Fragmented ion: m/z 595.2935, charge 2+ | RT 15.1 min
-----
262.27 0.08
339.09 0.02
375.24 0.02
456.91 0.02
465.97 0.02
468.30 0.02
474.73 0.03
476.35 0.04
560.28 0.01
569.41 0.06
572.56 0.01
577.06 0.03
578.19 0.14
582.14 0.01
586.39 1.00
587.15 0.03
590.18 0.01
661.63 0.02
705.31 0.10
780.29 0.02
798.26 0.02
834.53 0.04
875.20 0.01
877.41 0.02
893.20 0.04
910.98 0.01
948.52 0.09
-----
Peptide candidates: {"QLNEDNTISR": "99%"}
Modifications: none; Mass error: -0.9 ppm; Matched intensity: 75%; Backbone bonds with an ion: 6 of 9; Observed mass: 1188.572 Da; Termini: one end was not made by the enzyme
Annotated peaks:
* 262.27 = y2
* 339.09 = b3-17
* 375.24 = y3
* 474.73 = y8(2+)
* 476.35 = y4
* 586.39 = p-18(2+)
* 705.31 = y6
* 798.26 = b7-17
* 834.53 = y7
* 948.52 = y8

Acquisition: The study's record names Acetobacterium wieringae and Anaerotignum neopropionicum DSM 3847. The study asks how a synthetic co-culture of the carboxydotrophic acetogen Acetobacterium wieringae strain JM and the propionigenic Anaerotignum neopropionicum converts carbon monoxide into propionate. Co-cultures grown on CO with acetate were sampled for proteomics at the acetogenic phase (day 4) and at later propionigenic phases (days 11 and 15); gel lanes were cut into slices and measured separately. The sample: strain: Acetobacterium wieringae strain JM + Anaerotignum neopropionicum DSM 3847; material: cell pellet; treatment: carbon monoxide with 20 mM acetate; medium: basal medium with 1 mM formate, 0.1 g/L yeast extract, 20 mM acetate, CO/N2/CO2 (50:30:20) headspace; time: day 15; extract: SDS lysate, in-gel trypsin digest; fraction: gel slice 3. The protein sample was treated with trypsin for digestion. Acquisition details: instrument LTQ Orbitrap, fragmentation CID. Fragment m/z values are accurate only to about 0.5.